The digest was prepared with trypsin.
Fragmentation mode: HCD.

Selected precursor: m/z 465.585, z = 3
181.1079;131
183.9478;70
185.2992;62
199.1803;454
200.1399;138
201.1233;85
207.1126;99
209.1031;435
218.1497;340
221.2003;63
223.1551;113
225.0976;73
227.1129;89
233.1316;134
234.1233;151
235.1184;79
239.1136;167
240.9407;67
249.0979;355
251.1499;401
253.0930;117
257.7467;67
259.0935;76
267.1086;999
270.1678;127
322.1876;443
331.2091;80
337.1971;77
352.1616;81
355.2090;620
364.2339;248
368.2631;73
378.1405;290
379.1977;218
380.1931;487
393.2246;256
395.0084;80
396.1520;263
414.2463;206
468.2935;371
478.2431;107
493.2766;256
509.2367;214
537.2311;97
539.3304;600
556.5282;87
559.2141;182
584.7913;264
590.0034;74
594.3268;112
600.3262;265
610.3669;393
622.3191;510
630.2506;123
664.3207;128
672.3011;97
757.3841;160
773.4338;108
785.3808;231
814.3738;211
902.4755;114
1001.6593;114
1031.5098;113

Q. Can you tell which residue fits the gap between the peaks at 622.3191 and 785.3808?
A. Measured gap 163.0617 versus residue mass 163.0633: a match to tyrosine (Y).

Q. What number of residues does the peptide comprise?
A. Its length is 12 residues.

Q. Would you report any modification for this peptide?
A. No, none.

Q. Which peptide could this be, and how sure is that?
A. LIHEEYAALHAK
Assignment confidence: confident, 99%

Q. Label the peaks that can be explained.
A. a2 at 199.1803 | y2-H2O at 200.1399 | y2-NH3 at 201.1233 | y2 at 218.1497 | y5^2 at 270.1678 | internal ALH at 322.1876 | y3-H2O at 337.1971 | y3 at 355.2090 | b3 at 364.2339 | internal HEE-H2O at 378.1405 | internal IHE at 380.1931 | internal AALH at 393.2246 | internal HEE at 396.1520 | y4 at 468.2935 | b4 at 493.2766 | internal IHEE at 509.2367 | y5 at 539.3304 | internal HEEY at 559.2141 | y10^2 at 584.7913 | a5 at 594.3268 | y6 at 610.3669 | b5 at 622.3191 | a6 at 757.3841 | y7 at 773.4338 | b6 at 785.3808 | y8 at 902.4755 | y9 at 1031.5098

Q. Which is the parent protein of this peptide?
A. ATP synthase gamma chain (atpG, Q8KAW9), residues 103 to 114.

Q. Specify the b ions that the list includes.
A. b3, b4, b5 and b6.